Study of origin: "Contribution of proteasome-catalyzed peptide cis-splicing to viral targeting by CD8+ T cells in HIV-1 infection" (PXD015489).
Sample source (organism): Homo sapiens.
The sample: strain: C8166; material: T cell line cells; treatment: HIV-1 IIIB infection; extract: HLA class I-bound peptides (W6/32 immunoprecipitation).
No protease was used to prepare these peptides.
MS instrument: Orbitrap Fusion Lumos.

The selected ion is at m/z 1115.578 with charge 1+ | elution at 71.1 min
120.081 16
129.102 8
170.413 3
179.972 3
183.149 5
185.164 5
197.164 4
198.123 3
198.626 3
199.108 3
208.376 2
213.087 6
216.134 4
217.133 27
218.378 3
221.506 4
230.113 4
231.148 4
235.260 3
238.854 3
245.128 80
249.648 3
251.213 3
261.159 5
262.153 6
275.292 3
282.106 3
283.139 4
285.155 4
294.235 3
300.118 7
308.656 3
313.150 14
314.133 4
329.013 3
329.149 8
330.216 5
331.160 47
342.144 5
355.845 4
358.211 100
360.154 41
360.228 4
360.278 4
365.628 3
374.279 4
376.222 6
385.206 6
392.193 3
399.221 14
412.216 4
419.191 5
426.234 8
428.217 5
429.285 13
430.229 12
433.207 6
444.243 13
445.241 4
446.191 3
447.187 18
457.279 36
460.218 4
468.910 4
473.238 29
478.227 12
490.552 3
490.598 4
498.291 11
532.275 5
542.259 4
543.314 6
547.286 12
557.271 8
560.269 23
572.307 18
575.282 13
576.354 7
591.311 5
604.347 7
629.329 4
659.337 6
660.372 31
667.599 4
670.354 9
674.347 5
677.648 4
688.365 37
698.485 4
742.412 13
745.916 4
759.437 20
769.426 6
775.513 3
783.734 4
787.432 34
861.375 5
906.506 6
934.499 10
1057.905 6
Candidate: KSDPFLVFY (99%)
Mods: none
Molecular formula: C56H78N10O14
Calculated monoisotopic mass: 1114.5699 Da
Explained intensity: 26%
Bonds covered: 7 of 8
Peak labels: 120.081 = immonium F, 216.134 = b(2), 329.149 = y(2), 331.160 = b(3), 428.217 = b(4), 547.286 = a(5), 557.271 = b(5)-H2O, 575.282 = b(5), 660.372 = a(6), 670.354 = b(6)-H2O, 688.365 = b(6), 759.437 = a(7), 769.426 = b(7)-H2O, 787.432 = b(7), 906.506 = a(8), 934.499 = b(8)